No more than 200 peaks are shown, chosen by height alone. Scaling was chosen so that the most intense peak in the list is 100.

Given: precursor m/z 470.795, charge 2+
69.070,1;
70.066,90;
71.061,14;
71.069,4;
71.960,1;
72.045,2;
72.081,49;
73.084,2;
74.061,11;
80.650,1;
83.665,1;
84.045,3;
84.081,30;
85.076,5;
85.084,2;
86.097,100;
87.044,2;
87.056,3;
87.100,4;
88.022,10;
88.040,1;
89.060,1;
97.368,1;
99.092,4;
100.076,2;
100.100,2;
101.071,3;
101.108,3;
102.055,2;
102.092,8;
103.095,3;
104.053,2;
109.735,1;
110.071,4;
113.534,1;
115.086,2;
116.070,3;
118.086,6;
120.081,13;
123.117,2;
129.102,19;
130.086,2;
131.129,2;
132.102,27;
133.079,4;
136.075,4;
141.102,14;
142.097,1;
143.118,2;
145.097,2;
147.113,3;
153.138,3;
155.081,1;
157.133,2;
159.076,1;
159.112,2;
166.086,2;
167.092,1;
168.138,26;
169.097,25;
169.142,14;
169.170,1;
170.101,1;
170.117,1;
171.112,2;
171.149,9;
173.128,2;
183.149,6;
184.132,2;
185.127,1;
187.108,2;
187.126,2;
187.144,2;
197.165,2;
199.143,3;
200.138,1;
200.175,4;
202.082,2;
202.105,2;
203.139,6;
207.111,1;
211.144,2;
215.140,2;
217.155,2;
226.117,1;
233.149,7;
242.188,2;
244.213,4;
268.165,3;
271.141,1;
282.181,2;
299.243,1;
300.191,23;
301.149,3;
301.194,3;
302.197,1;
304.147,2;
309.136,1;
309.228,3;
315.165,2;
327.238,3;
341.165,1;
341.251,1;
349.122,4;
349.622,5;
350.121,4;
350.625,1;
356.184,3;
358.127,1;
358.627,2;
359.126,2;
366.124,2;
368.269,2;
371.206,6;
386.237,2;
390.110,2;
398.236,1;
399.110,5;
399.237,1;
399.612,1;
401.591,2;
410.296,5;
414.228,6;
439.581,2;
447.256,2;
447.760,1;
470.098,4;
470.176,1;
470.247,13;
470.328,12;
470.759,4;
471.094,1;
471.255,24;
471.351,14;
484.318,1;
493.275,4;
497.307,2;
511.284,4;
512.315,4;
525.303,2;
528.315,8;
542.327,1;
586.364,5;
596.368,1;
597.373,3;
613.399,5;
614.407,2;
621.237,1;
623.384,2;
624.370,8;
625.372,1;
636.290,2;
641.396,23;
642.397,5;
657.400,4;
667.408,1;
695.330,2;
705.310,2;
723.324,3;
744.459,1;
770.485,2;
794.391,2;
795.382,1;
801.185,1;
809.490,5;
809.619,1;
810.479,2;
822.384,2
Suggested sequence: KVVSNLPAI
Confidence in the match: high, 90%
PTMs: none; Backbone bonds with an ion: 5 of 8; Observed mass: 939.575 Da; Residues the ladder does not order: K1-V3, S4-N5
Peaks accounted for: 132.102 y1; 203.139 y2; 300.191 y3; 327.238 b3; 528.315 b5; 641.396 b6; 809.490 b8; 185.127 y2-H2O; 282.181 y3-H2O; 211.144 b2-NH3; 309.228 b3-H2O; 511.284 b5-NH3; 623.384 b6-H2O; 624.370 b6-NH3; 101.108 a1; 200.175 a2; 299.243 a3; 613.399 a6; 141.102 int PA-CO; 159.112 int VS-CO; 169.097 int PA; 171.149 int VV-CO; 187.108 int VS; 199.143 int VV; 202.082 int SN; 301.149 int VSN; 315.165 int SNL; 70.066 immonium P; 72.081 immonium V; 84.081 immonium K-NH3; 86.097 immonium L/I; 87.056 immonium N; 71.069 immonium P 13C; 73.084 immonium V 13C; 85.084 immonium K-NH3 13C; 87.100 immonium L/I 13C; 170.101 int PA 13C; 301.194 y3 13C; 302.197 y3 13C2; 614.407 a6 13C; 625.372 b6-NH3 13C; 642.397 b6 13C

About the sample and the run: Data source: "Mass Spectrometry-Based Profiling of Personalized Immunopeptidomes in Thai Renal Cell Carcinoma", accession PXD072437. Sampled organism(s): Homo sapiens. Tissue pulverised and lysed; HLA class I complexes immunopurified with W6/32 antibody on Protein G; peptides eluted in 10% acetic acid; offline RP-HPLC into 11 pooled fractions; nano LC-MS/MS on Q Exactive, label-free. Conditions of this sample: material: kidney tumour tissue; clinical group: renal cell carcinoma; extract: HLA class I immunopeptides (W6/32 immunoprecipitation); fraction: 3. The samples were not digested with a protease. Instrument: Q Exactive HF.